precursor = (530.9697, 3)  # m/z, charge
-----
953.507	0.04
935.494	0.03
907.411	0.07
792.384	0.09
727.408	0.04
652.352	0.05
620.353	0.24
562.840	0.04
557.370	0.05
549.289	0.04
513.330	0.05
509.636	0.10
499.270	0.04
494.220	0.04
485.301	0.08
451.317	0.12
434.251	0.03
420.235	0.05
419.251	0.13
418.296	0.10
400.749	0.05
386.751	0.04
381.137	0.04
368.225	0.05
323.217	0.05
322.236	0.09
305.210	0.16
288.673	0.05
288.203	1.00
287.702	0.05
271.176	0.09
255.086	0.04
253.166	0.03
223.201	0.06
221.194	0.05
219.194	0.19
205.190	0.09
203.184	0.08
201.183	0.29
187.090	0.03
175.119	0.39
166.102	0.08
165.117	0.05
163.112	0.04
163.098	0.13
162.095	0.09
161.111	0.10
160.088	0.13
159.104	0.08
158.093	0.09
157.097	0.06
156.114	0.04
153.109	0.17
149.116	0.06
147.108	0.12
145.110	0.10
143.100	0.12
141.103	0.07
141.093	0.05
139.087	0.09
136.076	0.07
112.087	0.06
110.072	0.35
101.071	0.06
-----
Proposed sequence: (itraq8)-LRPEM(ox)LQDLR
Est. probability: 0.99
Molecular formula: C61[13C]7H119N20[15N]O20S | Theoretical neutral mass: 1589.8866 Da | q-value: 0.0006 | Protein's organism: Acanthochromis polyacanthus | Neutral mass: 1589.887 Da | Order not shown by the fragments: P3-E4, M5-D8
Ions assigned:
-----
953.507	0.04 y8-CH4SO
935.494	0.03 unknown
907.411	0.07 unknown
792.384	0.09 unknown
727.408	0.04 y6-CH4SO
652.352	0.05 b8 2+
620.353	0.24 unknown
562.840	0.04 unknown
557.370	0.05 b2-NH3
549.289	0.04 unknown
513.330	0.05 unknown
509.636	0.10 precursor-CH4SO 3+
499.270	0.04 unknown
494.220	0.04 unknown
485.301	0.08 unknown
451.317	0.12 unknown
434.251	0.03 unknown
420.235	0.05 unknown
419.251	0.13 unknown
418.296	0.10 b1
400.749	0.05 b4 2+
386.751	0.04 unknown
381.137	0.04 unknown
368.225	0.05 unknown
323.217	0.05 unknown
322.236	0.09 unknown
305.210	0.16 tag ion
288.673	0.05 unknown
288.203	1.00 y2
287.702	0.05 b2 2+
271.176	0.09 y2-NH3
255.086	0.04 unknown
253.166	0.03 unknown
223.201	0.06 unknown
221.194	0.05 unknown
219.194	0.19 unknown
205.190	0.09 unknown
203.184	0.08 unknown
201.183	0.29 unknown
187.090	0.03 unknown
175.119	0.39 y1
166.102	0.08 unknown
165.117	0.05 unknown
163.112	0.04 unknown
163.098	0.13 unknown
162.095	0.09 unknown
161.111	0.10 unknown
160.088	0.13 unknown
159.104	0.08 unknown
158.093	0.09 y1-NH3
157.097	0.06 unknown
156.114	0.04 unknown
153.109	0.17 unknown
149.116	0.06 unknown
147.108	0.12 unknown
145.110	0.10 unknown
143.100	0.12 unknown
141.103	0.07 unknown
141.093	0.05 unknown
139.087	0.09 unknown
136.076	0.07 unknown
112.087	0.06 immonium R-NH3
110.072	0.35 unknown
101.071	0.06 immonium Q
-----

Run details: The sample comes from Acanthochromis polyacanthus. Recorded for this sample: material: whole brain; time: juvenile, 5 weeks old; extract: protein, tryptic peptides, SCX fractionated; mixed channels: control and elevated CO2 (short-term, long-term, inter-generational) for sensitive and tolerant parental phenotypes. The protein sample was treated with trypsin for digestion. Source instrument: Q Exactive HF.